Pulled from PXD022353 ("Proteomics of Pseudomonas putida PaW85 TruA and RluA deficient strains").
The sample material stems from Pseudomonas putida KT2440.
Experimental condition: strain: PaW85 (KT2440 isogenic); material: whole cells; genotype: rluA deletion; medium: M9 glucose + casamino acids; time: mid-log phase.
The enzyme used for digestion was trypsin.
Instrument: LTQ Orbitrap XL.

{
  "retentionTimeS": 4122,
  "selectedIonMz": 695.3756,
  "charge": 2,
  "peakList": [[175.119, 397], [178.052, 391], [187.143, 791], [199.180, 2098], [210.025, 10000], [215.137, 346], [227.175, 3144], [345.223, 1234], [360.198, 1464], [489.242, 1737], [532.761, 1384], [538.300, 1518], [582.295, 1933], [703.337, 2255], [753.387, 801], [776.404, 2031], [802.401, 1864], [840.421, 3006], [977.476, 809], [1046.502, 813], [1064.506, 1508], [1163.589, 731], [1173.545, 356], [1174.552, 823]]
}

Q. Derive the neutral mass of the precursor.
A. (m/z − 1.00728) × 2 = 1388.737 Da.

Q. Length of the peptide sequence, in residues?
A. A total of 13 residues.

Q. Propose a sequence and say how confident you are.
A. LIVSHSGTVGTYR
Assignment confidence: almost certain

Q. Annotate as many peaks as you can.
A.
  175.119 y1
  199.180 a2
  227.175 b2
  489.242 y9++
  532.761 y10++
  582.295 y11++
  753.387 y7
  840.421 y8
  977.476 y9
  1046.502 y10-H2O
  1064.506 y10
  1163.589 y11
Looks chimeric with: LTGANEVEVDGQR [z=2] - b2 215.137, y3 360.198, y6 703.337, y7 802.401, y11 1173.545